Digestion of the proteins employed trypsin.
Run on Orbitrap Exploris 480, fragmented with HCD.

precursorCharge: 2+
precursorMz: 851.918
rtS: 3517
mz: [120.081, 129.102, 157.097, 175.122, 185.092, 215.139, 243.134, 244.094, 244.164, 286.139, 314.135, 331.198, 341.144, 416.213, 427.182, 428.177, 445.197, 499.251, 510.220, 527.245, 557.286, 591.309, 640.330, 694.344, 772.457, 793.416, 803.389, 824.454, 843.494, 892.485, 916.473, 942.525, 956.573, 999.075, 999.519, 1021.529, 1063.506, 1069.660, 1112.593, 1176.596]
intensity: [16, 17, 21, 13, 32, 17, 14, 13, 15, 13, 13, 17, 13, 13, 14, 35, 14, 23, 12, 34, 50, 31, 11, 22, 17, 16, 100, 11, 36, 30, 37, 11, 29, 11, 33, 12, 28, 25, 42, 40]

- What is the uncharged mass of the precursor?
  Neutral mass = 2 × (m/z − 1.00728) = 1701.821 Da.

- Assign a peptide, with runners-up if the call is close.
  SPENVLM[+15.9949]IPDSEISR
Estimated probability: 0.99

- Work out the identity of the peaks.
  y1 175.12 | y5 591.31 | y7 803.39 | y8 916.47 | y9 1063.51 | y10 1176.60 | b2 185.09 | b3 314.14 | b4 428.18 | b5 527.25 | b6 640.33 | y10-CH4SO 1112.59 | b5-NH3 510.22 | a2 157.10 | a3 286.14 | a5 499.25 | internal EI-CO 215.14 | internal EI 243.13 | internal EN 244.09 | internal PEN 341.14 | internal DSEI 445.20
Probable second peptide in the scan: TTTSDQLLAASGIISPK (2+, m/z 851.96): y2 244.16 | y3 331.20 | y8 772.46 | y9 843.49 | y10 956.57 | y11 1069.66